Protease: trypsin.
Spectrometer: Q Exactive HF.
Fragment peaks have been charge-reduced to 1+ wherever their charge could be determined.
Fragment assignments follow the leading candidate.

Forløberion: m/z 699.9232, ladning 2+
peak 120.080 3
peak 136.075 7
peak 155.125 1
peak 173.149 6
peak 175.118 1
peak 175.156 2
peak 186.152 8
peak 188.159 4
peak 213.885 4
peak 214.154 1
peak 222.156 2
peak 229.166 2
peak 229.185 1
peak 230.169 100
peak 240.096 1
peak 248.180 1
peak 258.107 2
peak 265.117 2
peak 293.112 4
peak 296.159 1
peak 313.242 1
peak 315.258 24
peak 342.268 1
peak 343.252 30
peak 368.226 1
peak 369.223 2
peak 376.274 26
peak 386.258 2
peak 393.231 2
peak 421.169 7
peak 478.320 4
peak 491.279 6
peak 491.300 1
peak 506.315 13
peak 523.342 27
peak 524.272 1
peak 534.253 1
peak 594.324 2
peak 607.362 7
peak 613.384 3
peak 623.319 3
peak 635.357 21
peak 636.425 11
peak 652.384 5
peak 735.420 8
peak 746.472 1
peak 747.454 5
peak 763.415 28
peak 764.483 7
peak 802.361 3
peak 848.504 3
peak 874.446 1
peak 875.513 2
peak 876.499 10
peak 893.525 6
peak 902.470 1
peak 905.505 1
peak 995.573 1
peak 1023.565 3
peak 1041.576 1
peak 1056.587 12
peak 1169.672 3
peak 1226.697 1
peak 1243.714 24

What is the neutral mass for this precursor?
In daltons, 1397.832, from (m/z − 1.00728) × 2.

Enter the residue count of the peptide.
Peptide length = 7 residues.

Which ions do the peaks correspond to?
376.27 = y1, 523.34 = y2, 636.43 = y3, 764.48 = y4, 893.53 = y5, 1056.59 = y6, 343.25 = b1, 506.32 = b2, 635.36 = b3, 763.42 = b4, 876.50 = b5, 1023.57 = b6, 746.47 = y4-H2O, 747.45 = y4-NH3, 875.51 = y5-H2O, 315.26 = a1, 478.32 = a2, 607.36 = a3, 735.42 = a4, 848.50 = a5, 995.57 = a6, 240.10 = int EQ-H2O, 258.11 = int EQ, 265.12 = int YE-CO, 293.11 = int YE, 421.17 = int YEQ, 534.25 = int YEQL, 120.08 = imm(F), 136.08 = imm(Y), 230.17 = tag ion

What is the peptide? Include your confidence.
[TMT6plex]-LYEQLFK[TMT6plex]
Match confidence: 99%